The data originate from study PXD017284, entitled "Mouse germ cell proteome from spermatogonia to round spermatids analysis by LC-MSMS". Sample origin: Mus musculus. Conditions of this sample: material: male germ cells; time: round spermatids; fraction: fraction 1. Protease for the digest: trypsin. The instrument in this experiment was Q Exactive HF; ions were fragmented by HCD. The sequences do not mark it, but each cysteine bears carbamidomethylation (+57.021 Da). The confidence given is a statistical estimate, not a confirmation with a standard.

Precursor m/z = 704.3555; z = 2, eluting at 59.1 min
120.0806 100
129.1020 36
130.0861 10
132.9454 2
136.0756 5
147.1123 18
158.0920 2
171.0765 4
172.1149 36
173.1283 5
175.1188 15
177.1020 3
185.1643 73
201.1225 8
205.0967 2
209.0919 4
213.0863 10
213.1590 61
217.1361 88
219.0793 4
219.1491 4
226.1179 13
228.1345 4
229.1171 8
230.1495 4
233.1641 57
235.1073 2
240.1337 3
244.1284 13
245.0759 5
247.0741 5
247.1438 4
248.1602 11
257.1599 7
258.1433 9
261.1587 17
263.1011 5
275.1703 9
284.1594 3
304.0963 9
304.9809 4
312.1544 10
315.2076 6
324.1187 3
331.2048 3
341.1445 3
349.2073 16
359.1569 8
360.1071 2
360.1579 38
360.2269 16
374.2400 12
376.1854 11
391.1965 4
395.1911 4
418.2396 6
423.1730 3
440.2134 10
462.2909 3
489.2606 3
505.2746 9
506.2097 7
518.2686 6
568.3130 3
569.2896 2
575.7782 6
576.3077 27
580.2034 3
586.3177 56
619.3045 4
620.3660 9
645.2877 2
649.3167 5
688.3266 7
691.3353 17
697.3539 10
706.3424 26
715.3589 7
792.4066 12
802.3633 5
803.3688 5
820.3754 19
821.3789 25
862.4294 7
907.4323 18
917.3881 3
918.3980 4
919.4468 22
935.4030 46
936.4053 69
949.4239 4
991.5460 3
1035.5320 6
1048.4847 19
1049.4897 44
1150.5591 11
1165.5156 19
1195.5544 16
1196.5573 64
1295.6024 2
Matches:
* LVFLDEDASSGVR - 0.99
Modified residues: none
Calculated monoisotopic mass: 1406.7042 Da
Precursor mass error: -5.5 ppm
Cleavages seen: 10 of 12
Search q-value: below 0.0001
Observed mass: 1406.696 Da
Residues the ladder does not order: L1-V2, G11-V12
Assignments:
immonium F	120.0806
y1-NH3	158.0920
y1	175.1188
a2	185.1643
b2	213.1590
internal-SGV-H2O	226.1179
internal-SGV	244.1284
y2-NH3	257.1599
y3	331.2048
b3	360.2269
internal-FLD	376.1854
y4	418.2396
y5	505.2746
y6	576.3077
y7	691.3353
y8-H2O	802.3633
y8	820.3754
y9-H2O	917.3881
y9	935.4030
y10	1048.4847
y11	1195.5544